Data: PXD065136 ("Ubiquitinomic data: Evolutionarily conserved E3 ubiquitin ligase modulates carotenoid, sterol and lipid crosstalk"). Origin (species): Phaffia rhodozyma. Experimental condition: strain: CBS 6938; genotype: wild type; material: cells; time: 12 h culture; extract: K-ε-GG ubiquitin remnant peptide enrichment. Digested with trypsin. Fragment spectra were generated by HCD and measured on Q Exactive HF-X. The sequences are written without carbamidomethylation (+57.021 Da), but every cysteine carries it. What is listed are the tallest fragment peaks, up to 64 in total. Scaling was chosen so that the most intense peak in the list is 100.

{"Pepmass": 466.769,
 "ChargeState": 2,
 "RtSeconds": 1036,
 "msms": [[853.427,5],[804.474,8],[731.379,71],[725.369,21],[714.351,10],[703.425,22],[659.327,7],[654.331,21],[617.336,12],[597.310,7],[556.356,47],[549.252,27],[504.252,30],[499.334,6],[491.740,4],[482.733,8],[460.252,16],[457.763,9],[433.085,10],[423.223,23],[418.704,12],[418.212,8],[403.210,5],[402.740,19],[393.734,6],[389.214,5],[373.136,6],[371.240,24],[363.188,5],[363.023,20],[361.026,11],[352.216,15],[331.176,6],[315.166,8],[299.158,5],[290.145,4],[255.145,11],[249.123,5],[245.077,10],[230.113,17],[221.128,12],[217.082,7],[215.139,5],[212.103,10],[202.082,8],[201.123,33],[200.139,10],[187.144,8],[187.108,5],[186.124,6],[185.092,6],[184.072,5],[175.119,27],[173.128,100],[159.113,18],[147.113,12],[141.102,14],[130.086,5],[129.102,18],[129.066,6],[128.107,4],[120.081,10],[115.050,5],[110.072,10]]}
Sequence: GATFGKPVR (0.99)
Modifications: none
Elemental formula: C42H69N13O11
Monoisotopic mass: 931.5240 Da
Bonds covered: 6 of 8
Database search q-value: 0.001
Protein match: Ribosomal protein L15 (A0A0F7SEZ5)
Protein positions: 78-86
Protein's organism: Phaffia rhodozyma
Neutral mass: 931.523 Da
Residues the ladder does not order: G1-A2, P7-V8
What each peak is: imm(F) = 120.081 | b2 = 129.066 | y1 = 175.119 | b3-H2O = 212.103 | b3 = 230.113 | y6²⁺ = 352.216 | y3 = 371.240 | y7-H2O²⁺ = 393.734 | y7²⁺ = 402.740 | precursor-H2O²⁺ = 457.763 | y4 = 499.334 | y5 = 556.356 | y6 = 703.425 | y7 = 804.474
Probably co-isolated: TVNITNNR (2+), giving b2 = 201.123 | b3 = 315.166 | y4 = 504.252 | y5 = 617.336 | y6 = 731.379